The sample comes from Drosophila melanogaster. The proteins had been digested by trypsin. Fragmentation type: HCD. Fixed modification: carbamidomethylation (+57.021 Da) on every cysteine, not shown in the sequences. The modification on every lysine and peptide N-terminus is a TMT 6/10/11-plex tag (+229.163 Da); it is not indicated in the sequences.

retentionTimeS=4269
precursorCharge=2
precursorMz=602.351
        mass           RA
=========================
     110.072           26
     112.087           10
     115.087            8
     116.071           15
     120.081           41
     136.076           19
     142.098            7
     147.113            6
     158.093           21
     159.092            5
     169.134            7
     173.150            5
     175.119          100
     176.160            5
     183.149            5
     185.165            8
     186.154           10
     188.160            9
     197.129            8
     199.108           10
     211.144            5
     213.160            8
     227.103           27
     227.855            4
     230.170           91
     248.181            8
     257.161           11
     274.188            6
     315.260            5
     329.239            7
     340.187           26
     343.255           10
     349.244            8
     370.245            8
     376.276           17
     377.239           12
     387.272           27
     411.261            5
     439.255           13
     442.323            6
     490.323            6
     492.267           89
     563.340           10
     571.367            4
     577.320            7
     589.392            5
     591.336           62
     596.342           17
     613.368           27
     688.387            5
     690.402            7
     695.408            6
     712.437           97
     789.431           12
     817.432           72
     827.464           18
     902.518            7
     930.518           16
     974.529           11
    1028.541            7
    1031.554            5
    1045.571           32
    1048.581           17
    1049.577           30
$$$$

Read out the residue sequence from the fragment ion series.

Precursor record: m/z 602.351 | charge 2+ | neutral mass 1202.687 Da.

y series, C-terminal residue first, counted from water plus a proton (19.018):
y1 175.119: +156.101 = R
y2 274.188: +99.069 = V
y3 387.272: +113.084 = L/I
y5 613.368: +226.096 = possibly E + P (order not shown)
y6 712.437: +99.069 = V
y7 827.464: +115.027 = D
MH+ exceeds the last y ion by 376.23, corresponding to F with the terminal +229.16

Beginning at a proton (1.007), read the b ions from the N-terminus:
b1 377.239: +376.232 = F with the terminal +229.16
b2 492.267: +115.028 = D
b3 591.336: +99.069 = V
b4 688.387: +97.051 = P
b5 817.432: +129.045 = E
b6 930.518: +113.086 = L/I
Final b -> MH+ less water: 255.17 = possibly R + V (order not shown)

It matches FDVPELVR, which is 1202.686 Da by calculation. The masses do not tell L from I, so that choice is not read from the ladders.

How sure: very high, 99%
Labelled peaks: y1+ at 175.119 | y2+ at 274.188 | y3+ at 387.272 | y5+ at 613.368 | y6+ at 712.437 | y7+ at 827.464 | b1+ at 377.239 | b2+ at 492.267 | b3+ at 591.336 | b4+ at 688.387 | b5+ at 817.432 | b6+ at 930.518 | y1-NH3+ at 158.093 | y2-NH3+ at 257.161 | y3-NH3+ at 370.245 | y5-NH3+ at 596.342 | y6-NH3+ at 695.408 | a1+ at 349.244 | a3+ at 563.340 | a5+ at 789.431 | a6+ at 902.518 | internal-VP-CO at 169.134 | internal-LV-CO at 185.165 | internal-VP at 197.129 | internal-PE-CO at 199.108 | internal-LV at 213.160 | internal-PE at 227.103 | internal-PEL at 340.187 | internal-VPEL at 439.255 | Imm-R-NH3 at 112.087 | Imm-F at 120.081 | tag ion at 230.170